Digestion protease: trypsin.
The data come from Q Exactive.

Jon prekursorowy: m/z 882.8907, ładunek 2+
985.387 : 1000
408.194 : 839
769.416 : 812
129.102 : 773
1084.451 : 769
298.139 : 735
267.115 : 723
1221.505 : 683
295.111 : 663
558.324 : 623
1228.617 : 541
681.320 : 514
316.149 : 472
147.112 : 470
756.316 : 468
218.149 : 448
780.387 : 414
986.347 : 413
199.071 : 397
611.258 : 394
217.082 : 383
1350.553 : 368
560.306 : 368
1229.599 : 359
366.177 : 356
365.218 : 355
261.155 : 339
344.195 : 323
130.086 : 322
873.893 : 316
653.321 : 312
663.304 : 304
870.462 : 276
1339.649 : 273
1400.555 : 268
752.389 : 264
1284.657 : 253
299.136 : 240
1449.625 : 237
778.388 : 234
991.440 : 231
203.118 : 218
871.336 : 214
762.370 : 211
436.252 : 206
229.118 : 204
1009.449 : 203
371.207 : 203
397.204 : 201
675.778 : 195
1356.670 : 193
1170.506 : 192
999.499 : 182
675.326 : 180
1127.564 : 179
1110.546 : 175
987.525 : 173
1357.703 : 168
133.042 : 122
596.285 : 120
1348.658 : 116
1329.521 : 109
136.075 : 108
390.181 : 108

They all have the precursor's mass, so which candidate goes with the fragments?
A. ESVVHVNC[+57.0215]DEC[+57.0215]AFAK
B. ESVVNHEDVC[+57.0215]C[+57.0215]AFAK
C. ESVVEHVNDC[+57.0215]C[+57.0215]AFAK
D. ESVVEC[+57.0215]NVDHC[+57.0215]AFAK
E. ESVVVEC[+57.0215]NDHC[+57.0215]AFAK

Best fit: C
b and y ions matched to peaks: 12 for A, 14 for B, 21 for C, 14 for D and 12 for E.

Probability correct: 99%
Peak annotations: 985.387 = y8, 129.102 = y1-H2O, 1084.451 = y9, 298.139 = b3-H2O, 1221.505 = y10, 681.320 = b6, 316.149 = b3, 147.112 = y1, 756.316 = y6, 218.149 = y2, 780.387 = b7, 199.071 = b2-H2O, 611.258 = y10^2, 217.082 = b2, 1350.553 = y11, 366.177 = internal VEH, 365.218 = y3, 130.086 = y1-NH3, 653.321 = a6, 663.304 = b6-H2O, 1400.555 = b12, 752.389 = a7, 1449.625 = y12, 991.440 = b9-H2O, 871.336 = y7, 762.370 = b7-H2O, 436.252 = y4, 229.118 = internal VE, 1009.449 = b9, 397.204 = b4-H2O, 675.778 = y11^2, 133.042 = imm C(cam), 596.285 = y5, 1329.521 = b11